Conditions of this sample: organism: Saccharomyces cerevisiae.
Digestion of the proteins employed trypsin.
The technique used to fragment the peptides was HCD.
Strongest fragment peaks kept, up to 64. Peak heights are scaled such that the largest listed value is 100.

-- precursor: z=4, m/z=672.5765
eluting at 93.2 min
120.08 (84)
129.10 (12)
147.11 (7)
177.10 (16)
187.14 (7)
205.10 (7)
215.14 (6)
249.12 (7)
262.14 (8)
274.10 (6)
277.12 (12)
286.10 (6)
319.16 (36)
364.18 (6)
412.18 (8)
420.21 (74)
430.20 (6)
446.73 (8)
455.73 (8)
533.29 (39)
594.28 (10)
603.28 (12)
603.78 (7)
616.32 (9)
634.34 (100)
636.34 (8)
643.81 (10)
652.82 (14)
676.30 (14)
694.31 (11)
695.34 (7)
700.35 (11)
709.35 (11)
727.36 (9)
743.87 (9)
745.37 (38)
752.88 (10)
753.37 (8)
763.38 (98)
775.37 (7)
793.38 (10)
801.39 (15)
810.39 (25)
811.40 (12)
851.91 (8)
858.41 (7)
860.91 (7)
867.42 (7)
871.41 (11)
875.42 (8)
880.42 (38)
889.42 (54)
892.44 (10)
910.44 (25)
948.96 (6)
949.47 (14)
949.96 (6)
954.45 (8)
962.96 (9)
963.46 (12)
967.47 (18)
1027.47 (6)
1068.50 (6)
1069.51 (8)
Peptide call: EGKDTYVQFHVLSDTGFETLTGDK, very high
Theoretical neutral mass: 2686.2762 Da; Bonds covered: 18 of 23; Observed mass: 2686.277 Da; Residues whose order the peaks leave open: E1-D4, T5-Y6, Q8-F9
Annotated peaks:
120.08 (84) (immonium F)
129.10 (12) (y1-18)
147.11 (7) (y1)
177.10 (16) (int(GF-28))
187.14 (7) (int(TL-28))
205.10 (7) (int(GF))
215.14 (6) (int(TL))
249.12 (7) (int(FE-28))
262.14 (8) (y2)
274.10 (6) (int(DTG))
277.12 (12) (int(FE))
286.10 (6) (n/a)
319.16 (36) (y3)
364.18 (6) (int(TYV))
412.18 (8) (b4-18)
420.21 (74) (y4)
430.20 (6) (b4)
446.73 (8) (y8-18(2+))
455.73 (8) (y8(2+))
533.29 (39) (y5)
594.28 (10) (b10-18(2+))
603.28 (12) (b10(2+))
603.78 (7) (n/a)
616.32 (9) (y6-18)
634.34 (100) (y6)
636.34 (8) (n/a)
643.81 (10) (b11-18(2+))
652.82 (14) (b11(2+))
676.30 (14) (b6-18)
694.31 (11) (b6)
695.34 (7) (n/a)
700.35 (11) (b12-18(2+))
709.35 (11) (b12(2+))
727.36 (9) (n/a)
743.87 (9) (b13-18(2+))
745.37 (38) (y7-18)
752.88 (10) (b13(2+))
753.37 (8) (y20(3+))
763.38 (98) (y7)
775.37 (7) (b7-18)
793.38 (10) (b7)
801.39 (15) (b14-18(2+))
810.39 (25) (b14(2+))
811.40 (12) (n/a)
851.91 (8) (b15-18(2+))
858.41 (7) (n/a)
860.91 (7) (b15(2+))
867.42 (7) (n/a)
871.41 (11) (n/a)
875.42 (8) (y16-17(2+))
880.42 (38) (b16-18(2+))
889.42 (54) (b16(2+))
892.44 (10) (y8-18)
910.44 (25) (y8)
948.96 (6) (n/a)
949.47 (14) (y9-18)
949.96 (6) (n/a)
954.45 (8) (b17-17(2+))
962.96 (9) (b17(2+))
963.46 (12) (b17(2+) M+1)
967.47 (18) (y9)
1027.47 (6) (b18(2+))
1068.50 (6) (b9)
1069.51 (8) (b19-17(2+))